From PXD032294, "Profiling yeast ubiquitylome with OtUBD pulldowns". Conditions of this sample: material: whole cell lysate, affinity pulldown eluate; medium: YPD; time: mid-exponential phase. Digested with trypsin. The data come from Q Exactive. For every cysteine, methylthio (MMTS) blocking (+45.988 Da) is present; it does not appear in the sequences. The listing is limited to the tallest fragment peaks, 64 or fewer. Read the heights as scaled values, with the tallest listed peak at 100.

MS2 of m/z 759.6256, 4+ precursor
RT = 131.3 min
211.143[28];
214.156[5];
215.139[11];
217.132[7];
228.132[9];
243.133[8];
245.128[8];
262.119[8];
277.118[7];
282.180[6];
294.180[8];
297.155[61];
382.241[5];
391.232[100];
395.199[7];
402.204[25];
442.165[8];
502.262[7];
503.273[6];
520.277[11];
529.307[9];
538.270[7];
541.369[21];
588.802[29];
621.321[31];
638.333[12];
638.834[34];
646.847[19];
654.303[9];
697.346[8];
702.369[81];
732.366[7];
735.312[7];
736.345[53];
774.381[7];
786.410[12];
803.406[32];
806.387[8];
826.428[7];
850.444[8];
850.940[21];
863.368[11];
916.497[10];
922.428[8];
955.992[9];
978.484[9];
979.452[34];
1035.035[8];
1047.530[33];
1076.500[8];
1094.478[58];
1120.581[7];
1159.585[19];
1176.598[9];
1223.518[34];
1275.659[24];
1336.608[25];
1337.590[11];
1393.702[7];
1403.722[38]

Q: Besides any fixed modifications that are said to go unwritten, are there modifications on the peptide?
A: No reportable modification.

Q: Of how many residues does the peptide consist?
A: 26 residues long.

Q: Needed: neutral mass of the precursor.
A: 3034.473 Da, from (m/z − 1.00728) × 4.

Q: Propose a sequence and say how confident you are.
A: KTVLVYGHYDVQPAQLEDGWDTEPFK
Posterior probability: 0.99

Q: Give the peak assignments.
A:
215.14,LE-CO internal
217.13,PF-CO internal
228.13,VQ internal
243.13,LE internal
245.13,PF internal
294.18,y2+
297.16,QPA internal
391.23,y3+
502.26,y4-H2O+
520.28,y4+
541.37,b5+
588.80,b10++
621.32,y5+
638.33,b11++
654.30,PAQLED internal
702.37,b12++
736.35,y6+
786.41,b14++
850.44,b15++
922.43,y7+
979.45,y8+
1094.48,y9+
1159.59,b10-NH3+
1176.60,b10+
1223.52,y10+
1275.66,b11+
1336.61,y11+
1403.72,b12+

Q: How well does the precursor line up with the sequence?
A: m/z (calc) = 759.6251; error = +0.7 ppm.

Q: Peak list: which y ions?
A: y2, y3, y4, y5, y6, y7, y8, y9, y10 and y11.